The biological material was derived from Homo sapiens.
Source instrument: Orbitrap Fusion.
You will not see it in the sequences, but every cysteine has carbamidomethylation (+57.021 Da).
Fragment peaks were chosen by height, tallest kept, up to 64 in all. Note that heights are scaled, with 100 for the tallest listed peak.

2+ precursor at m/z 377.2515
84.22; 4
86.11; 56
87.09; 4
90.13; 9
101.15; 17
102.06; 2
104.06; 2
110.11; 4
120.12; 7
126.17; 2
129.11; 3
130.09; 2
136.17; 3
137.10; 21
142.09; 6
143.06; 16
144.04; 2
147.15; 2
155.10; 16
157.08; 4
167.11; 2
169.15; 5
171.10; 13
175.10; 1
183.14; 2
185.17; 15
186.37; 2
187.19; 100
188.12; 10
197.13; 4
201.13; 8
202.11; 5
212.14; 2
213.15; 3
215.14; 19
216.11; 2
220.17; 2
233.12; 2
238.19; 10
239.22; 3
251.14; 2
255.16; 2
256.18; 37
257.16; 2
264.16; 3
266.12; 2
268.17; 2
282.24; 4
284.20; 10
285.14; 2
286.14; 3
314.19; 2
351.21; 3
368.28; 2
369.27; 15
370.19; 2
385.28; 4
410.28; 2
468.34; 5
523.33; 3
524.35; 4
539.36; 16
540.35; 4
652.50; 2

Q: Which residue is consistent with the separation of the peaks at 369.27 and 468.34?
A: The step is 99.07; valine (V) has residue mass 99.07 and matches it.

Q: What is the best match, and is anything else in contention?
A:
1. TLAVITK(+8) (99%)

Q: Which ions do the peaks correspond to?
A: {"b2-H2O": 197.13, "b2": 215.14, "y2": 256.18, "b3-H2O": 268.17, "y3": 369.27, "y4": 468.34, "y5": 539.36, "y5 M+1": 540.35}

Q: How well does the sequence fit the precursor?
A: The mass error is -0.4 ppm, as the calculated m/z is 377.2516.

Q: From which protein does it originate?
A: Dynamin-1-like protein (DNM1L, O00429), residues 210 to 216.

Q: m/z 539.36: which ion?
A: The signal at m/z 539.36 corresponds to y5, namely the last 5 residues (AVITK), charge 1+.

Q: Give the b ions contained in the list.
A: b2.